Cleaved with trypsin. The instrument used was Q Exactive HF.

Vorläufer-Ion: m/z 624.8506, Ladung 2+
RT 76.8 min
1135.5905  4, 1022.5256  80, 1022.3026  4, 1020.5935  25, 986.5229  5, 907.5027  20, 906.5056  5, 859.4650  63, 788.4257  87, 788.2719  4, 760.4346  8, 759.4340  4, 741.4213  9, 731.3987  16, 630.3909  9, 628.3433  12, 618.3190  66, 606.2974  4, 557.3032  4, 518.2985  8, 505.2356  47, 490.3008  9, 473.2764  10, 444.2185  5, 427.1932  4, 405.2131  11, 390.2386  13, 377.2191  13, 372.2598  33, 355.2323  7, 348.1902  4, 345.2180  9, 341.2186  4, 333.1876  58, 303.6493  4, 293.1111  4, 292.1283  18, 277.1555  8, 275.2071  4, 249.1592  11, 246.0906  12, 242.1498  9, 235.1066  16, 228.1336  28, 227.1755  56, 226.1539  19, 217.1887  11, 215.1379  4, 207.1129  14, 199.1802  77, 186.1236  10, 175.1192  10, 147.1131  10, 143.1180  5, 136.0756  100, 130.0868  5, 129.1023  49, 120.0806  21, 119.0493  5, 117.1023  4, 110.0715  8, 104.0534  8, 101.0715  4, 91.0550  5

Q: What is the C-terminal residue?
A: The residue is arginine (R).

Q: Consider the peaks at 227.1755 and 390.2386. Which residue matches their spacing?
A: Gap 163.0631: tyrosine (Y), residue mass 163.0633.

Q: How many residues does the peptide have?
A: Residues: 12.

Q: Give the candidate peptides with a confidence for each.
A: LLYAGILGDTGR (0.99)

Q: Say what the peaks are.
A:
Y immonium 136.0756
y1 175.1192
a2 199.1802
int. YA-CO 207.1129
b2 227.1755
int. YA 235.1066
int. AGI 242.1498
int. LY-CO 249.1592
int. LY 277.1555
int. YAG 292.1283
y3 333.1876
int. GILG 341.2186
int. LYA 348.1902
int. AGIL 355.2323
b3 390.2386
int. LYAG 405.2131
a5 490.3008
y5 505.2356
b5 518.2985
y6 618.3190
y7 731.3987
y8 788.4257
y9 859.4650
y10 1022.5256

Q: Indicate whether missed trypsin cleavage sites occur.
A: None present.

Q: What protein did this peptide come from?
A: Probable bifunctional oligoribonuclease and PAP phosphatase NrnA (nrnA, Q8DTN6), residues 147 to 158.

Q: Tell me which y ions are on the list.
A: y1, y3, y5, y6, y7, y8, y9 and y10.

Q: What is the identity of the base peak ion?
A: The m/z 136.0756 peak is Y immonium, meaning the immonium ion of tyrosine.